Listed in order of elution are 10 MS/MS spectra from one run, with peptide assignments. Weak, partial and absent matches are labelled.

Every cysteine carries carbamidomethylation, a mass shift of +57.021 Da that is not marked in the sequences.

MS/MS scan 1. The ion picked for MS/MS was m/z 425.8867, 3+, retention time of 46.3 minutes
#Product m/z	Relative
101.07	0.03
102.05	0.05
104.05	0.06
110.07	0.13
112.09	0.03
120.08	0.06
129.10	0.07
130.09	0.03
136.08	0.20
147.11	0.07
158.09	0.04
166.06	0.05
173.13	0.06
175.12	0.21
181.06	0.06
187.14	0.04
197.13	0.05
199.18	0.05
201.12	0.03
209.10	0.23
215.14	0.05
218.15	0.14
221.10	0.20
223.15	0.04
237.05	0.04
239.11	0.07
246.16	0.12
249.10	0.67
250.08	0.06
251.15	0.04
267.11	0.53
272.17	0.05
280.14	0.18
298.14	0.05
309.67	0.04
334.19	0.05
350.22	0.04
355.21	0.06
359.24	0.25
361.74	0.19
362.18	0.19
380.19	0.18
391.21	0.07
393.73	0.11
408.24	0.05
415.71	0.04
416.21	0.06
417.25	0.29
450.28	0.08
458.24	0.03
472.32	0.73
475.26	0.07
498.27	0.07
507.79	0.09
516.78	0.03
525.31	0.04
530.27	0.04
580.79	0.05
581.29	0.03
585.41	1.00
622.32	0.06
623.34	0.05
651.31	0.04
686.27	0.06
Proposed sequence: no confident match

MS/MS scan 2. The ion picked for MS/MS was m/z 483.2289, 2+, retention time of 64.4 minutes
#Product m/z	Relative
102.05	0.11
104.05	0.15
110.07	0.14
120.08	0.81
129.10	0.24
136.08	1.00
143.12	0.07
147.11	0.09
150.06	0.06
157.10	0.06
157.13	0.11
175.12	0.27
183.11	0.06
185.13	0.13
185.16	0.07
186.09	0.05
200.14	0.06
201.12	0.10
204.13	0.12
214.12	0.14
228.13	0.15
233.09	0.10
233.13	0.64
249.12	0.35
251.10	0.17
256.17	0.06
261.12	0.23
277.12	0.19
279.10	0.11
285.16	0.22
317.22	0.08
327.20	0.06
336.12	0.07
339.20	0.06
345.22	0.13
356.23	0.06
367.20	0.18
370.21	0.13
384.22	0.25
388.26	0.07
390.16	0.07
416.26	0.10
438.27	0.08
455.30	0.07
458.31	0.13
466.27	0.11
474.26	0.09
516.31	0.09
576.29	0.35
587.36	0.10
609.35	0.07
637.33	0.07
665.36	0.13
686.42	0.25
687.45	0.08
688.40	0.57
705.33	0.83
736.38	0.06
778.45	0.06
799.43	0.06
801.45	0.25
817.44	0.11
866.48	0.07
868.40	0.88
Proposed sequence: YPECLQR, outside chance, 35%; alternatively something else, favoured, 65%
Ion assignments:
175.12 → y1
416.26 → y3
576.29 → y4
705.33 → y5
261.12 → b2
233.13 → a2
102.05 → immonium E
136.08 → immonium Y
Probable second peptide in the scan: FETEIAVR, 2+, precursor 482.76. Ions: b2 277.12, y3 345.22, y4 458.31, y6 688.40, y7 817.44

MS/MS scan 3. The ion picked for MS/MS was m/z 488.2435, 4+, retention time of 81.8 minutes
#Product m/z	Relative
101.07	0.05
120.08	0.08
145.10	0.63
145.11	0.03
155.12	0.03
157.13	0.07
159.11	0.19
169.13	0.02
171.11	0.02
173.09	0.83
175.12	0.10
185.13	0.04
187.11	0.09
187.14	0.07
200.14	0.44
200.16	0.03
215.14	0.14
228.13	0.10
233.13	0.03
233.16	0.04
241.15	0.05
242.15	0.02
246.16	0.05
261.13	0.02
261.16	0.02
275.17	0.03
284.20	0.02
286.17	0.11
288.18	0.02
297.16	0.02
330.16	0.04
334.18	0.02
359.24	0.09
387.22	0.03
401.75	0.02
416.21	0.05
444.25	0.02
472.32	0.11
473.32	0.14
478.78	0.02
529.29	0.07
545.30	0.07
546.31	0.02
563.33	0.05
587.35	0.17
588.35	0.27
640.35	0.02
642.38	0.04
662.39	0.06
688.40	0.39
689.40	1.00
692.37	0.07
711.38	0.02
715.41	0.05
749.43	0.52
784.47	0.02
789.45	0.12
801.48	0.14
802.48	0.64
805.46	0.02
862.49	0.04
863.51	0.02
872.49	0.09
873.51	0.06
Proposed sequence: not identified
Part of the spectrum fits: TAITDIIAR, 2+, precursor 487.29. Ions: b2 173.09, y1 175.12, y2 246.16, b3 286.17, y3 359.24, b4 387.22, y4 472.32, y5 587.35, y6 688.40, y7 801.48

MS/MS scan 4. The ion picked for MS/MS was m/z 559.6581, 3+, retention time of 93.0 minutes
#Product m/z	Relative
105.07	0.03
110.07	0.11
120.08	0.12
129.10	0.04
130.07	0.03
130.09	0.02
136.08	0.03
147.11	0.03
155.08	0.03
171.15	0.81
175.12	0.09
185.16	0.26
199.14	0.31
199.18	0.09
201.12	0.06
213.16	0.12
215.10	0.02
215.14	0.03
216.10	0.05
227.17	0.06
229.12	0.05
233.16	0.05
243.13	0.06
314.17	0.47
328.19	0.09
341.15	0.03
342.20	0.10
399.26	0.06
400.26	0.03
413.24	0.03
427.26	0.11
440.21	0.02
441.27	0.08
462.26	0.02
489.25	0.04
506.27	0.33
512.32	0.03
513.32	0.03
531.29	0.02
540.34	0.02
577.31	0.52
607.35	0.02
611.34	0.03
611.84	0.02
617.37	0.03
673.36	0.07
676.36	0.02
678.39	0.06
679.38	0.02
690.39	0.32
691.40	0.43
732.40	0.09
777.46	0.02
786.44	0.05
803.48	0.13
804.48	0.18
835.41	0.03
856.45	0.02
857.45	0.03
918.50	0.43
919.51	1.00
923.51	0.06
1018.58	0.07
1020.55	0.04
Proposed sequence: unidentified

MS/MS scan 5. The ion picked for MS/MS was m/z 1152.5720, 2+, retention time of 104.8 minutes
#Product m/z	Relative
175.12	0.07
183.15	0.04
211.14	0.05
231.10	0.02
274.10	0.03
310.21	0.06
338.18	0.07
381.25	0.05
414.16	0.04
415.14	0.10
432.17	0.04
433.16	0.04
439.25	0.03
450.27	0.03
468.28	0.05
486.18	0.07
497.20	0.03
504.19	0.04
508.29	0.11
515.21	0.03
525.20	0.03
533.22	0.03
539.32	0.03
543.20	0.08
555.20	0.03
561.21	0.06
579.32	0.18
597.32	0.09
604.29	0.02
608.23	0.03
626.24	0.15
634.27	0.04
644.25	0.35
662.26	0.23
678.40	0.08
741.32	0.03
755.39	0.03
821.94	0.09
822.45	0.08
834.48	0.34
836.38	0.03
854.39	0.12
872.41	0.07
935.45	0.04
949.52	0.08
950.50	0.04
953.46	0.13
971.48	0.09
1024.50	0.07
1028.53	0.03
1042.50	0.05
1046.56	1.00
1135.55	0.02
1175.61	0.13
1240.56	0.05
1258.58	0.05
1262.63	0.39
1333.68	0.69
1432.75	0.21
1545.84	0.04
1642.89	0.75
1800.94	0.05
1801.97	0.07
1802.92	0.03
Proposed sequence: unassigned

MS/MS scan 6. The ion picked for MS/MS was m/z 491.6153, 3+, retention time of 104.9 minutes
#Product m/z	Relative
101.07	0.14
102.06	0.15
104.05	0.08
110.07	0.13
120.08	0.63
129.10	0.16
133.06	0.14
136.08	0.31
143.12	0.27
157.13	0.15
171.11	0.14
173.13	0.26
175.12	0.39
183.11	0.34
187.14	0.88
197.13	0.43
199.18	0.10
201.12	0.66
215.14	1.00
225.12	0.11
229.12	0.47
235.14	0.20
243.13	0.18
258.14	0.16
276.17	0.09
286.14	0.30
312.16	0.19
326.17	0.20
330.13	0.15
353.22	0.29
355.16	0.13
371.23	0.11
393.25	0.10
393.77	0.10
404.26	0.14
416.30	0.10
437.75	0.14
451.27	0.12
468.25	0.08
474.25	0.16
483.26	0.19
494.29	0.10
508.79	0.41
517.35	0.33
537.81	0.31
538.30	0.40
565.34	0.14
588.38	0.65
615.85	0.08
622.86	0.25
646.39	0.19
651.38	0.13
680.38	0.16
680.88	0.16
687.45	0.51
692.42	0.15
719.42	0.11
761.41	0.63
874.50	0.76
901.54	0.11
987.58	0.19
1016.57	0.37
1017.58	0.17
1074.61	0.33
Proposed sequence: LDGLSLLDEIKTR, secure, 99%
Elemental formula: C64H113N17O22 | Error: -0.4 ppm
Ion assignments:
175.12 → y1
276.17 → y2
404.26 → y3
517.35 → y4
646.39 → y5
761.41 → y6
874.50 → y7
437.75 → y7 2+
987.58 → y8
494.29 → y8 2+
1074.61 → y9
537.81 → y9 2+
622.86 → y11 2+
680.38 → y12 2+
229.12 → b2
286.14 → b3
468.25 → b5-H2O
201.12 → a2
258.14 → a3
353.22 → int. EIK-H2O
371.23 → int. EIK
102.06 → immonium E
538.30 → y9 2+ isotope
680.88 → y12 2+ isotope
Probable second peptide in the scan: ELTIDDVVATLKR, 3+, precursor 491.62. Ions: b2 243.13, y5 588.38, y6 687.45, y8 901.54, y9 1016.57

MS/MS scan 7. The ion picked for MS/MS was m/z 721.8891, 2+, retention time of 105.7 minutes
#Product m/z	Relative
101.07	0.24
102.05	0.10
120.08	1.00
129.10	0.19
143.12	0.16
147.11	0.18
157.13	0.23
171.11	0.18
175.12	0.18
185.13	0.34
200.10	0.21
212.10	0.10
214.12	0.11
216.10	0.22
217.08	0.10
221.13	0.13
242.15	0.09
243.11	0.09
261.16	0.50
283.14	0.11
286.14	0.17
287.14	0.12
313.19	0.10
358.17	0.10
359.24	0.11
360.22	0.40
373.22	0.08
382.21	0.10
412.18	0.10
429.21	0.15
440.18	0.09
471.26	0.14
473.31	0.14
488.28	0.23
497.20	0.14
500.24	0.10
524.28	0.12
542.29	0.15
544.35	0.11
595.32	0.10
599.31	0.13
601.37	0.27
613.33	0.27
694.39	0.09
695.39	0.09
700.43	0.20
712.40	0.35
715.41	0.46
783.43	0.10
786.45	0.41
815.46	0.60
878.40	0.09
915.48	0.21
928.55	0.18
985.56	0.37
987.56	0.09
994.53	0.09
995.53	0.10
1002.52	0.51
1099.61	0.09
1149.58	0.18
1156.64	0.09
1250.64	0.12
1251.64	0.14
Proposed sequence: unidentified
Part of the spectrum fits: LASQAAAVAQTFSEAGNAIVNK, 3+, precursor 721.05. Ions: y1 147.11, b2 185.13, y2 261.16, y3 360.22, b5 471.26, y4 473.31, b6 542.29, y5 544.35, b7 613.33, b8 712.40, y7 715.41, b9 783.43, y8 786.45, y9 915.48, y10 1002.52, y11 1149.58, y12 1250.64

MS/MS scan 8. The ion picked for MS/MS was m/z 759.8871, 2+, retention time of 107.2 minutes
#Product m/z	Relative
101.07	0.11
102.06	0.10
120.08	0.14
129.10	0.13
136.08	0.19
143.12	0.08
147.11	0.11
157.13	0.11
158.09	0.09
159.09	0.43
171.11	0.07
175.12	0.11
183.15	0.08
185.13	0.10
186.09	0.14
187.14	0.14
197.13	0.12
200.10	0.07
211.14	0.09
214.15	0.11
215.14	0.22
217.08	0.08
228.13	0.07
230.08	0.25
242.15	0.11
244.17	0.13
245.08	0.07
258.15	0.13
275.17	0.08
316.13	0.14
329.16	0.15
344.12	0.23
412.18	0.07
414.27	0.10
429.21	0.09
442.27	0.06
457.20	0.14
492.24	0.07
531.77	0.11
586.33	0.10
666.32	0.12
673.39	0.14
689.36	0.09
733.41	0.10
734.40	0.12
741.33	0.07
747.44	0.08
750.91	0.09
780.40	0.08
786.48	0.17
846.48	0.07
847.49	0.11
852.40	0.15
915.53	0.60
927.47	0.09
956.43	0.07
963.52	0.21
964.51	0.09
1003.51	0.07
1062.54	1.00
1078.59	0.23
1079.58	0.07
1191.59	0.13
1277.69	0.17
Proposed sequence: AAWQPLWEAYQR, uncertain, 55%; alternatively something else, uncertain, 45%
Ion assignments:
175.12 → y1
666.32 → y5
852.40 → y6
1062.54 → y8
531.77 → y8 2+
329.16 → b3
158.09 → y1-NH3
101.07 → immonium Q
102.06 → immonium E
136.08 → immonium Y
159.09 → immonium W
Probable second peptide in the scan: AISGLYPAPVSVAFK, 2+, precursor 760.43. Ions: y1 147.11, b2 185.13, b5 442.27, y7 747.44, y9 915.53, y10 1078.59

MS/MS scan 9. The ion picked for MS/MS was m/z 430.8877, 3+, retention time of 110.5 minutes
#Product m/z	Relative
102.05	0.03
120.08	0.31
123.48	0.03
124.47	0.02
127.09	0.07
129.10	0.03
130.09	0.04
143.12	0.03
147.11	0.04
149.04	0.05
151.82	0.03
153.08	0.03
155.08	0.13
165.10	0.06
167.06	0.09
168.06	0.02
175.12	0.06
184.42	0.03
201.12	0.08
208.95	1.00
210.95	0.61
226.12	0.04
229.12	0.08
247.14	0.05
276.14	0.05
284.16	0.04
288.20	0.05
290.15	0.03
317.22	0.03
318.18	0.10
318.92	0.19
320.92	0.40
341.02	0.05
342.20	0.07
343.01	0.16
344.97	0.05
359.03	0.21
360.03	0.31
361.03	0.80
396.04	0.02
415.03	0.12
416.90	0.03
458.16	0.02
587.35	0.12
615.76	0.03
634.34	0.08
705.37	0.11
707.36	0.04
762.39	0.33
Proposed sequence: no confident match

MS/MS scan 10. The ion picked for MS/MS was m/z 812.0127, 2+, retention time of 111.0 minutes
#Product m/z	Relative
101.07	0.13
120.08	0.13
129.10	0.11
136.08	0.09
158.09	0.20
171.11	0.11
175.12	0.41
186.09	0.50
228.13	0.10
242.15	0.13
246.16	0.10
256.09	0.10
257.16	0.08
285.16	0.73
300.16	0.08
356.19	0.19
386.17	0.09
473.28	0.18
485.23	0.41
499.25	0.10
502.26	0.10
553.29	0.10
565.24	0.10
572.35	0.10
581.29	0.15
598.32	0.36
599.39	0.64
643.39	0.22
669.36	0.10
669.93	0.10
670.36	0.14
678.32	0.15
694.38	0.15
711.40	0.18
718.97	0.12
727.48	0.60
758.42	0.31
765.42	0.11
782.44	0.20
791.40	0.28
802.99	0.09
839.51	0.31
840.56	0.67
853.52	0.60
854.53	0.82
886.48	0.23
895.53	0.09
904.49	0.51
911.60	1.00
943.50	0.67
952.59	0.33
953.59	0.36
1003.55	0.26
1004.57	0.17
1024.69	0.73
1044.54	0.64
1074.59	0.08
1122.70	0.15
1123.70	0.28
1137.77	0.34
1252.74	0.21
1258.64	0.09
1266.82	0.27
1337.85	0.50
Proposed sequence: no peptide assigned
Part of the spectrum fits: NAVAELLALKPTIIR, 2+, precursor 811.50. Ions: y1 175.12, b2 186.09, b3 285.16, b4 356.19, b5 485.23, b6 598.32, y5 599.39, b7 711.40, y6 727.48, b8 782.44, y7 840.56, b9 895.53, y8 911.60, y9 1024.69, y10 1137.77, y11 1266.82, y12 1337.85

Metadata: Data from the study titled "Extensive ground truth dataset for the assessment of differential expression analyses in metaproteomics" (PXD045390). Digestion: trypsin. The measurements used Orbitrap Exploris 480 as the mass spectrometer and HCD for fragmentation.